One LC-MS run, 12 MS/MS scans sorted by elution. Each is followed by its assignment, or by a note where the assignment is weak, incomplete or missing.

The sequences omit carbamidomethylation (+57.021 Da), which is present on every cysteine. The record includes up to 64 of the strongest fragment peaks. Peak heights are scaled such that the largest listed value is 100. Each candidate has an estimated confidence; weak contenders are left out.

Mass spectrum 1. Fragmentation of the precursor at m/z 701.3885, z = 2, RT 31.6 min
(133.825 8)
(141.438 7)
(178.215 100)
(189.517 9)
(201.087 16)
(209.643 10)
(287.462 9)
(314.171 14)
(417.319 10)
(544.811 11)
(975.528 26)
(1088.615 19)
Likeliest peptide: AEIIADKQSGK(+114.04)K
Chance of being right: 0.50
Next best: AEIIADK(+114.04)QSGKK (confidence 0.30); AEIIADKQSGKK(+114.04) (confidence 0.05)
Explained peaks for the leading candidate:
(133.825 8) "n/a"
(141.438 7) "n/a"
(178.215 100) "n/a"
(189.517 9) "n/a"
(201.087 16) "b(2)"
(209.643 10) "n/a"
(287.462 9) "n/a"
(314.171 14) "b(3)"
(417.319 10) "n/a"
(544.811 11) "y(9) 2+"
(975.528 26) "y(8)"
(1088.615 19) "y(9)"

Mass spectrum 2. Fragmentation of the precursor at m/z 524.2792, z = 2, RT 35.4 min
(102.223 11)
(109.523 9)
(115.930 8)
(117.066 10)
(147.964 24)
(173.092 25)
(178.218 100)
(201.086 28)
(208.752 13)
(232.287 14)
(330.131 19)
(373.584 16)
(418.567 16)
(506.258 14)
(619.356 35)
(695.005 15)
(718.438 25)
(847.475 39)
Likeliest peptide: AEEVMK(+114.04)VK
Chance of being right: 0.50
Next best: AEEVMKVK(+114.04) (confidence 0.40)
Explained peaks for the leading candidate:
(102.223 11) "n/a"
(109.523 9) "n/a"
(115.930 8) "n/a"
(117.066 10) "n/a"
(147.964 24) "n/a"
(173.092 25) "a(2)"
(178.218 100) "n/a"
(201.086 28) "b(2)"
(208.752 13) "n/a"
(232.287 14) "n/a"
(330.131 19) "b(3)"
(373.584 16) "n/a"
(418.567 16) "n/a"
(506.258 14) "n/a"
(619.356 35) "y(4)"
(695.005 15) "n/a"
(718.438 25) "y(5)"
(847.475 39) "y(6)"

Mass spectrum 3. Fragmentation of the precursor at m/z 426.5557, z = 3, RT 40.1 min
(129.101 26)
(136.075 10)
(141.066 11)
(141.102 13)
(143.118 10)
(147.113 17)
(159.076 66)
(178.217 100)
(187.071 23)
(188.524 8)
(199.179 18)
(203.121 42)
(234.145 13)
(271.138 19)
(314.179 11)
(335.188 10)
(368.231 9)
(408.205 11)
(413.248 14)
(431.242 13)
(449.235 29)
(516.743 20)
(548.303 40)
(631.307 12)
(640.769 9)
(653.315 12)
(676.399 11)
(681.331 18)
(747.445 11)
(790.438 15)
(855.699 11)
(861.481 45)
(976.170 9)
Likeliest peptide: DAMVAK(+114.04)VNTSK
Chance of being right: 0.99
Explained peaks:
(129.101 26) "y(1)-H2O"
(136.075 10) "n/a"
(141.066 11) "n/a"
(141.102 13) "n/a"
(143.118 10) "n/a"
(147.113 17) "y(1)"
(159.076 66) "a(2)"
(178.217 100) "n/a"
(187.071 23) "b(2)"
(188.524 8) "n/a"
(199.179 18) "n/a"
(203.121 42) "n/a"
(234.145 13) "y(2)"
(271.138 19) "n/a"
(314.179 11) "n/a"
(335.188 10) "y(3)"
(368.231 9) "n/a"
(408.205 11) "n/a"
(413.248 14) "internal VAK(+114.04)"
(431.242 13) "y(7) 2+"
(449.235 29) "y(4)"
(516.743 20) "n/a"
(548.303 40) "y(5)"
(631.307 12) "n/a"
(640.769 9) "n/a"
(653.315 12) "n/a"
(676.399 11) "n/a"
(681.331 18) "n/a"
(747.445 11) "n/a"
(790.438 15) "y(6)"
(855.699 11) "n/a"
(861.481 45) "y(7)"
(976.170 9) "n/a"

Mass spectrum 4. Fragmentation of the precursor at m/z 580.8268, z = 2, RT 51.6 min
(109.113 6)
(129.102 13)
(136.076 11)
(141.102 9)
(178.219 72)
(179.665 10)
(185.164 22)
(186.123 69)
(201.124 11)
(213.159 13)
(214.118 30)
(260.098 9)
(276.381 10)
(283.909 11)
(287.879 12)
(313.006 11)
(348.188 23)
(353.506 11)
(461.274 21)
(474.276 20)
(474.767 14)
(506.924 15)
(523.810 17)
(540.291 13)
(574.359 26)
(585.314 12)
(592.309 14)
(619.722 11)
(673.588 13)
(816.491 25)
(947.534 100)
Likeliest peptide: NVMK(+114.04)LLGSGK
Chance of being right: 0.99
Explained peaks:
(109.113 6) "n/a"
(129.102 13) "y(1)-H2O"
(136.076 11) "n/a"
(141.102 9) "n/a"
(178.219 72) "n/a"
(179.665 10) "n/a"
(185.164 22) "n/a"
(186.123 69) "a(2)"
(201.124 11) "n/a"
(213.159 13) "n/a"
(214.118 30) "b(2)"
(260.098 9) "n/a"
(276.381 10) "n/a"
(283.909 11) "n/a"
(287.879 12) "n/a"
(313.006 11) "n/a"
(348.188 23) "y(4)"
(353.506 11) "n/a"
(461.274 21) "y(5)"
(474.276 20) "y(8) 2+"
(474.767 14) "n/a"
(506.924 15) "n/a"
(523.810 17) "y(9) 2+"
(540.291 13) "n/a"
(574.359 26) "y(6)"
(585.314 12) "n/a"
(592.309 14) "n/a"
(619.722 11) "n/a"
(673.588 13) "n/a"
(816.491 25) "y(7)"
(947.534 100) "y(8)"

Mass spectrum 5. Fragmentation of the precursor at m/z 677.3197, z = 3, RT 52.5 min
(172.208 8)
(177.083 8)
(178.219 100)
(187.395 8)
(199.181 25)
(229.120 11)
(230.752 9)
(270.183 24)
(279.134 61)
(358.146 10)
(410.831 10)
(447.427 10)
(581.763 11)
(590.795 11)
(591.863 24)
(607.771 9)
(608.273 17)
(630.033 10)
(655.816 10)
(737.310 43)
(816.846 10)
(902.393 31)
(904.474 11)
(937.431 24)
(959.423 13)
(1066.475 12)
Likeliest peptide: LLK(+114.04)NHDEESLECLCR
Chance of being right: 0.90
Explained peaks:
(172.208 8) "n/a"
(177.083 8) "n/a"
(178.219 100) "n/a"
(187.395 8) "n/a"
(199.181 25) "a(2)"
(229.120 11) "n/a"
(230.752 9) "n/a"
(270.183 24) "n/a"
(279.134 61) "n/a"
(358.146 10) "n/a"
(410.831 10) "n/a"
(447.427 10) "n/a"
(581.763 11) "n/a"
(590.795 11) "b(9) 2+"
(591.863 24) "n/a"
(607.771 9) "n/a"
(608.273 17) "y(4)"
(630.033 10) "n/a"
(655.816 10) "n/a"
(737.310 43) "y(5)"
(816.846 10) "n/a"
(902.393 31) "y(13) 2+"
(904.474 11) "n/a"
(937.431 24) "y(7)"
(959.423 13) "n/a"
(1066.475 12) "y(8)"

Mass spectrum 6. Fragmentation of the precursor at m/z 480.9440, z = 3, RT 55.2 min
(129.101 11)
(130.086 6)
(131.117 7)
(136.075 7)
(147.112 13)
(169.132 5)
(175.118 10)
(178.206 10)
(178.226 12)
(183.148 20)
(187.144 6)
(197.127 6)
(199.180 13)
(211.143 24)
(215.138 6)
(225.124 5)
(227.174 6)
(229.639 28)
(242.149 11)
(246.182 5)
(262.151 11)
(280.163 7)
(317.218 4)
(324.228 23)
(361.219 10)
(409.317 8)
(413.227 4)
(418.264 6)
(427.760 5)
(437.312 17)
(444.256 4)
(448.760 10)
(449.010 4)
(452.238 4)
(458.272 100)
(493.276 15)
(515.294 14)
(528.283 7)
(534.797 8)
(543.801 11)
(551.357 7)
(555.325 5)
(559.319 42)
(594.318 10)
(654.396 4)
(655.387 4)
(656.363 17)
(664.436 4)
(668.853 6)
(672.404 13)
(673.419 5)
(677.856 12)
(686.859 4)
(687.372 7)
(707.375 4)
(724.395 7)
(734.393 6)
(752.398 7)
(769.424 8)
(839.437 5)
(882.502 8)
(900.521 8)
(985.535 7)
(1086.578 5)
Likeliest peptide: IQGK(+114.04)DLLTPVSR
Chance of being right: 0.99
Explained peaks:
(129.101 11) "n/a"
(130.086 6) "n/a"
(131.117 7) "n/a"
(136.075 7) "n/a"
(147.112 13) "n/a"
(169.132 5) "internal PV-CO"
(175.118 10) "y(1)"
(178.206 10) "n/a"
(178.226 12) "n/a"
(183.148 20) "n/a"
(187.144 6) "internal LT-CO"
(197.127 6) "internal PV"
(199.180 13) "internal LL-CO"
(211.143 24) "n/a"
(215.138 6) "internal LT"
(225.124 5) "b(2)-NH3"
(227.174 6) "internal LL"
(229.639 28) "y(4) 2+"
(242.149 11) "b(2)"
(246.182 5) "n/a"
(262.151 11) "y(2)"
(280.163 7) "y(5) 2+"
(317.218 4) "n/a"
(324.228 23) "n/a"
(361.219 10) "y(3)"
(409.317 8) "n/a"
(413.227 4) "n/a"
(418.264 6) "n/a"
(427.760 5) "n/a"
(437.312 17) "n/a"
(444.256 4) "n/a"
(448.760 10) "n/a"
(449.010 4) "n/a"
(452.238 4) "n/a"
(458.272 100) "y(4)"
(493.276 15) "n/a"
(515.294 14) "n/a"
(528.283 7) "n/a"
(534.797 8) "n/a"
(543.801 11) "n/a"
(551.357 7) "n/a"
(555.325 5) "n/a"
(559.319 42) "y(5)"
(594.318 10) "n/a"
(654.396 4) "y(6)-H2O"
(655.387 4) "n/a"
(656.363 17) "n/a"
(664.436 4) "n/a"
(668.853 6) "n/a"
(672.404 13) "y(6)"
(673.419 5) "n/a"
(677.856 12) "n/a"
(686.859 4) "n/a"
(687.372 7) "n/a"
(707.375 4) "n/a"
(724.395 7) "n/a"
(734.393 6) "n/a"
(752.398 7) "b(6)-NH3"
(769.424 8) "b(6)"
(839.437 5) "n/a"
(882.502 8) "b(7)"
(900.521 8) "y(8)"
(985.535 7) "n/a"
(1086.578 5) "n/a"

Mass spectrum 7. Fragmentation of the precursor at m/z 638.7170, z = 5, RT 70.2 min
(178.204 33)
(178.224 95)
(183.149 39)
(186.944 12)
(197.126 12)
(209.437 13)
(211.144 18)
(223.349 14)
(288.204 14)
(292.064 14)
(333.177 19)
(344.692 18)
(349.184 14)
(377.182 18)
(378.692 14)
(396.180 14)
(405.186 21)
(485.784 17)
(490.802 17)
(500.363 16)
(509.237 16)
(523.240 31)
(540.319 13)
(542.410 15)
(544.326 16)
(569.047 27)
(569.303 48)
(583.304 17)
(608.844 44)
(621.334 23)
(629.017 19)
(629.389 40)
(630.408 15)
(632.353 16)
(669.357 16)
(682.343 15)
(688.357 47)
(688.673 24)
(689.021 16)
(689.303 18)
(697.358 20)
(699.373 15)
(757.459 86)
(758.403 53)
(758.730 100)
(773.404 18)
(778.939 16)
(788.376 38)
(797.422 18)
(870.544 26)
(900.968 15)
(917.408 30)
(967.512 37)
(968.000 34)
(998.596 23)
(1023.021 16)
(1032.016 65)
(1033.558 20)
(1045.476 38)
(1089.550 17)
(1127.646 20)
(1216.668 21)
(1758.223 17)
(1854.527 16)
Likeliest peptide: VAHSFNCTPIEGMLSHQLK(+114.04)QHVIDGEK
Chance of being right: 0.55
Explained peaks:
(178.204 33) "n/a"
(178.224 95) "n/a"
(183.149 39) "n/a"
(186.944 12) "n/a"
(197.126 12) "n/a"
(209.437 13) "n/a"
(211.144 18) "n/a"
(223.349 14) "n/a"
(288.204 14) "n/a"
(292.064 14) "n/a"
(333.177 19) "y(3)"
(344.692 18) "n/a"
(349.184 14) "n/a"
(377.182 18) "n/a"
(378.692 14) "n/a"
(396.180 14) "n/a"
(405.186 21) "n/a"
(485.784 17) "n/a"
(490.802 17) "n/a"
(500.363 16) "n/a"
(509.237 16) "n/a"
(523.240 31) "n/a"
(540.319 13) "n/a"
(542.410 15) "n/a"
(544.326 16) "n/a"
(569.047 27) "n/a"
(569.303 48) "n/a"
(583.304 17) "n/a"
(608.844 44) "n/a"
(621.334 23) "n/a"
(629.017 19) "n/a"
(629.389 40) "n/a"
(630.408 15) "n/a"
(632.353 16) "y(10)-NH3 2+"
(669.357 16) "n/a"
(682.343 15) "n/a"
(688.357 47) "y(17) 3+"
(688.673 24) "n/a"
(689.021 16) "n/a"
(689.303 18) "n/a"
(697.358 20) "n/a"
(699.373 15) "n/a"
(757.459 86) "n/a"
(758.403 53) "y(19) 3+"
(758.730 100) "n/a"
(773.404 18) "y(12) 2+"
(778.939 16) "n/a"
(788.376 38) "n/a"
(797.422 18) "y(7)"
(870.544 26) "n/a"
(900.968 15) "n/a"
(917.408 30) "b(8)"
(967.512 37) "y(16) 2+"
(968.000 34) "n/a"
(998.596 23) "n/a"
(1023.021 16) "y(17)-H2O 2+"
(1032.016 65) "y(17) 2+"
(1033.558 20) "n/a"
(1045.476 38) "n/a"
(1089.550 17) "n/a"
(1127.646 20) "n/a"
(1216.668 21) "n/a"
(1758.223 17) "n/a"
(1854.527 16) "n/a"

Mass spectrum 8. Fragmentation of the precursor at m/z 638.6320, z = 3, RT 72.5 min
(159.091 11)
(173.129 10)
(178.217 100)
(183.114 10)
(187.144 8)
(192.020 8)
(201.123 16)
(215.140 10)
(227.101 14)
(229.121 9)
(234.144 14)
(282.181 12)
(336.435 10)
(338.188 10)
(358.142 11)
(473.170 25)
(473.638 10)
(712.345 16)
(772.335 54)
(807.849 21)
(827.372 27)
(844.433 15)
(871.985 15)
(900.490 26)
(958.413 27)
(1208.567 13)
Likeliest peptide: LSVAPEMDIMDYCK(+114.04)K
Chance of being right: 0.85
Next best: LSVAPEMDIMDYCKK(+114.04) (confidence 0.05)
Explained peaks for the leading candidate:
(159.091 11) "n/a"
(173.129 10) "a(2)"
(178.217 100) "n/a"
(183.114 10) "b(2)-H2O"
(187.144 8) "n/a"
(192.020 8) "n/a"
(201.123 16) "b(2)"
(215.140 10) "n/a"
(227.101 14) "n/a"
(229.121 9) "n/a"
(234.144 14) "n/a"
(282.181 12) "b(3)-H2O"
(336.435 10) "n/a"
(338.188 10) "n/a"
(358.142 11) "internal PEM"
(473.170 25) "internal PEMD"
(473.638 10) "n/a"
(712.345 16) "y(4)"
(772.335 54) "y(11) 2+"
(807.849 21) "y(12) 2+"
(827.372 27) "y(5)"
(844.433 15) "n/a"
(871.985 15) "n/a"
(900.490 26) "n/a"
(958.413 27) "y(6)"
(1208.567 13) "n/a"

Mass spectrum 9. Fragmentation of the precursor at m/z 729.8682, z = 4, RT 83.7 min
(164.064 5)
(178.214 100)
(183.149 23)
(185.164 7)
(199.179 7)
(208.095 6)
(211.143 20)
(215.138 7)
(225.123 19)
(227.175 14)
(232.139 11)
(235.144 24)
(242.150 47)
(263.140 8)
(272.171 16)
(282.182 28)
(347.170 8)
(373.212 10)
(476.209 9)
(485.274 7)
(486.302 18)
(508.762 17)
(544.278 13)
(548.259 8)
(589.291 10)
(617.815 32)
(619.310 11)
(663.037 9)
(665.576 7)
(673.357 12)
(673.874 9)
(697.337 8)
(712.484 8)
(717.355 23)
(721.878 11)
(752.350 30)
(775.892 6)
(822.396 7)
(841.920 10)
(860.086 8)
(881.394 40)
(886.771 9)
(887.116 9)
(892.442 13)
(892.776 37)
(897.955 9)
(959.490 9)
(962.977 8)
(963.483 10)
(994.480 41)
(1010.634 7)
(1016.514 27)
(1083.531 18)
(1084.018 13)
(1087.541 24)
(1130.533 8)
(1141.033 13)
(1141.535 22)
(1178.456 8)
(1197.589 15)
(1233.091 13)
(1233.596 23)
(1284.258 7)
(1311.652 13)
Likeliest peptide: IQPLAIDGGSKDEIDQK(+114.04)LEGFMNQR
Chance of being right: 0.80
Next best: IQPLAIDGGSK(+114.04)DEIDQKLEGFMNQR (confidence 0.10)
Explained peaks for the leading candidate:
(164.064 5) "n/a"
(178.214 100) "n/a"
(183.149 23) "n/a"
(185.164 7) "n/a"
(199.179 7) "n/a"
(208.095 6) "n/a"
(211.143 20) "n/a"
(215.138 7) "n/a"
(225.123 19) "b(2)-NH3"
(227.175 14) "n/a"
(232.139 11) "n/a"
(235.144 24) "n/a"
(242.150 47) "b(2)"
(263.140 8) "n/a"
(272.171 16) "n/a"
(282.182 28) "internal PLA"
(347.170 8) "n/a"
(373.212 10) "n/a"
(476.209 9) "n/a"
(485.274 7) "internal K(+114.04)LE"
(486.302 18) "n/a"
(508.762 17) "n/a"
(544.278 13) "n/a"
(548.259 8) "y(4)"
(589.291 10) "n/a"
(617.815 32) "n/a"
(619.310 11) "n/a"
(663.037 9) "n/a"
(665.576 7) "n/a"
(673.357 12) "n/a"
(673.874 9) "n/a"
(697.337 8) "n/a"
(712.484 8) "n/a"
(717.355 23) "n/a"
(721.878 11) "n/a"
(752.350 30) "y(6)"
(775.892 6) "n/a"
(822.396 7) "y(21) 3+"
(841.920 10) "n/a"
(860.086 8) "y(22) 3+"
(881.394 40) "y(7)"
(886.771 9) "n/a"
(887.116 9) "n/a"
(892.442 13) "y(23) 3+"
(892.776 37) "y(23) 3+ isotope"
(897.955 9) "n/a"
(959.490 9) "n/a"
(962.977 8) "n/a"
(963.483 10) "n/a"
(994.480 41) "y(8)"
(1010.634 7) "n/a"
(1016.514 27) "n/a"
(1083.531 18) "n/a"
(1084.018 13) "n/a"
(1087.541 24) "n/a"
(1130.533 8) "n/a"
(1141.033 13) "y(19) 2+"
(1141.535 22) "y(19) 2+ isotope"
(1178.456 8) "n/a"
(1197.589 15) "n/a"
(1233.091 13) "y(21) 2+"
(1233.596 23) "y(21) 2+ isotope"
(1284.258 7) "n/a"
(1311.652 13) "n/a"

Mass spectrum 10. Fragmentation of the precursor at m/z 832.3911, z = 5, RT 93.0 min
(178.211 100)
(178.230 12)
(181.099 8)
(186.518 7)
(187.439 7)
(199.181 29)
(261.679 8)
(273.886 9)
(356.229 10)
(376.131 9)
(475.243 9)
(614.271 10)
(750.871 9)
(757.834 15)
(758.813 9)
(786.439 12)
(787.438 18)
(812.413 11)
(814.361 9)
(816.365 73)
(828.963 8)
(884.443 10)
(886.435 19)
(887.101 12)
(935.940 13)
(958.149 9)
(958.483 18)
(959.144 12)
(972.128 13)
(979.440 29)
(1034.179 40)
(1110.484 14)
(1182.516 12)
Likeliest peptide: MPPPQAFTCNTADAPSK(+114.04)DIFVKLTTMAMYPEDHYR
Chance of being right: 0.30
Next best: MPPPQAFTCNTADAPSKDIFVK(+114.04)LTTMAMYPEDHYR (confidence 0.30)
Explained peaks for the leading candidate:
(178.211 100) "n/a"
(178.230 12) "n/a"
(181.099 8) "n/a"
(186.518 7) "n/a"
(187.439 7) "n/a"
(199.181 29) "n/a"
(261.679 8) "n/a"
(273.886 9) "n/a"
(356.229 10) "n/a"
(376.131 9) "internal TCN"
(475.243 9) "y(3)"
(614.271 10) "n/a"
(750.871 9) "n/a"
(757.834 15) "y(12) 2+"
(758.813 9) "n/a"
(786.439 12) "n/a"
(787.438 18) "n/a"
(812.413 11) "n/a"
(814.361 9) "y(13) 2+"
(816.365 73) "y(6)"
(828.963 8) "n/a"
(884.443 10) "n/a"
(886.435 19) "n/a"
(887.101 12) "n/a"
(935.940 13) "n/a"
(958.149 9) "n/a"
(958.483 18) "n/a"
(959.144 12) "n/a"
(972.128 13) "n/a"
(979.440 29) "y(7)"
(1034.179 40) "n/a"
(1110.484 14) "y(8)"
(1182.516 12) "n/a"

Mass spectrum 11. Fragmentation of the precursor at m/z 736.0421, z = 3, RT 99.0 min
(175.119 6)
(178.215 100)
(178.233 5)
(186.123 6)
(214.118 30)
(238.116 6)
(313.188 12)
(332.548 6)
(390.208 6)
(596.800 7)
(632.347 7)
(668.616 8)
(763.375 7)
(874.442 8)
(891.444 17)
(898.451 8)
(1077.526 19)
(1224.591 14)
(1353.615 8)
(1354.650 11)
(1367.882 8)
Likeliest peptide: VNVVEALQEFWQMK(+114.04)QSR
Chance of being right: 0.99
Explained peaks:
(175.119 6) "y(1)"
(178.215 100) "n/a"
(178.233 5) "n/a"
(186.123 6) "a(2)"
(214.118 30) "b(2)"
(238.116 6) "n/a"
(313.188 12) "b(3)"
(332.548 6) "n/a"
(390.208 6) "y(3)"
(596.800 7) "n/a"
(632.347 7) "y(4)"
(668.616 8) "n/a"
(763.375 7) "n/a"
(874.442 8) "n/a"
(891.444 17) "y(6)"
(898.451 8) "n/a"
(1077.526 19) "y(7)"
(1224.591 14) "y(8)"
(1353.615 8) "n/a"
(1354.650 11) "n/a"
(1367.882 8) "n/a"

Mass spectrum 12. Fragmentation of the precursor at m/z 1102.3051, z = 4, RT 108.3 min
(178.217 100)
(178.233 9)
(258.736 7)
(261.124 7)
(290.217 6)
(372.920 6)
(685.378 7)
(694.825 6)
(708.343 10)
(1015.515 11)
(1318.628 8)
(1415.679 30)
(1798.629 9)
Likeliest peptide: SASGIVAVPFSEWLLGSK(+114.04)PASGYQAPYIPSTDPQDWLTQK
Chance of being right: 0.60
Explained peaks:
(178.217 100) "n/a"
(178.233 9) "n/a"
(258.736 7) "n/a"
(261.124 7) "n/a"
(290.217 6) "n/a"
(372.920 6) "n/a"
(685.378 7) "n/a"
(694.825 6) "n/a"
(708.343 10) "y(12) 2+"
(1015.515 11) "y(8)"
(1318.628 8) "y(11)"
(1415.679 30) "y(12)"
(1798.629 9) "n/a"

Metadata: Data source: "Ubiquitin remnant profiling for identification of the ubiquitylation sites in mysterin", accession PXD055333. The sample comes from Homo sapiens. Conditions of this sample: strain: HEK293T; material: cells; genotype: mysterin RING finger mutant (H4014N) overexpression; extract: K-ε-GG ubiquitin remnant peptide enrichment. Enzyme: trypsin. Note that the data were acquired on Orbitrap Fusion Lumos with HCD fragmentation.